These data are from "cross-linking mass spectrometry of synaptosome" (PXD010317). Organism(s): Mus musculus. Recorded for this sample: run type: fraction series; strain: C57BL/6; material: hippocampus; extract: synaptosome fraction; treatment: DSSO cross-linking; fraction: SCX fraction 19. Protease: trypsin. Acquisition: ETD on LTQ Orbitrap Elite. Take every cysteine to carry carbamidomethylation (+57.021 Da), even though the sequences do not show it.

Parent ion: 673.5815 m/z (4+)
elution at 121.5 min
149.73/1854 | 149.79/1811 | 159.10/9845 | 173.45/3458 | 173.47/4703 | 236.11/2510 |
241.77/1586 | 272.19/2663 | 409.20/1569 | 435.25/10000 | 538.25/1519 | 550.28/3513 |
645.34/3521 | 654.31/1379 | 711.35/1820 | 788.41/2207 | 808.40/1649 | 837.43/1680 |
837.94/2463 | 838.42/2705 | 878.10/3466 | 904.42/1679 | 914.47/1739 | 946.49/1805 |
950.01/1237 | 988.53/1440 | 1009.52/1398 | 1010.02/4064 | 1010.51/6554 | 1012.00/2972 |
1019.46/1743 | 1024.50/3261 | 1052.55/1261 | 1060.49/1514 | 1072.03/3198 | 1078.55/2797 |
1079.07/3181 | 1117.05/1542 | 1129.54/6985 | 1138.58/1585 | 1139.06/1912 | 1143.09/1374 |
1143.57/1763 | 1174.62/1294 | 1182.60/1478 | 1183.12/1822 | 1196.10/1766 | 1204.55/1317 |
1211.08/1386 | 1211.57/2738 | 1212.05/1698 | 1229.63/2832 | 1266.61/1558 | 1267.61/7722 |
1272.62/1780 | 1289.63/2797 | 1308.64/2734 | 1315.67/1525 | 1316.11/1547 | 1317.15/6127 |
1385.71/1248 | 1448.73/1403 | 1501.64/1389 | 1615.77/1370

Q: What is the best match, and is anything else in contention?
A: VWDLNMENRPIETYQVHDYLR (prob. 99%)

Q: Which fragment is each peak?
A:
435.25 z3
159.10 z1
1267.61 c20 2+
1129.54 c18 2+
645.34 c5
550.28 z4
1024.50 z16 2+
1072.03 c17 2+
272.19 z2
837.94 z13 2+ iso1
1272.62 c10
1019.46 c8
914.47 z7
837.43 z13 2+
808.40 c13 2+
1211.08 c19 2+
654.31 z10 2+
1615.77 c13
1385.71 c11

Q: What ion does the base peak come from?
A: The peak at m/z 435.25 is z3: the last 3 residues (YLR), charge 1+.

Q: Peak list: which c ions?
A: c5, c8, c10, c11, c13, c17, c18, c19 and c20.

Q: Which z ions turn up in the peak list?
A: z1, z2, z3, z4, z7, z10, z13 and z16.

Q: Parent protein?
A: Serine/threonine-protein phosphatase 2A 55 kDa regulatory subunit B beta isoform (Ppp2r2b, Q6ZWR4), residues 306 to 326.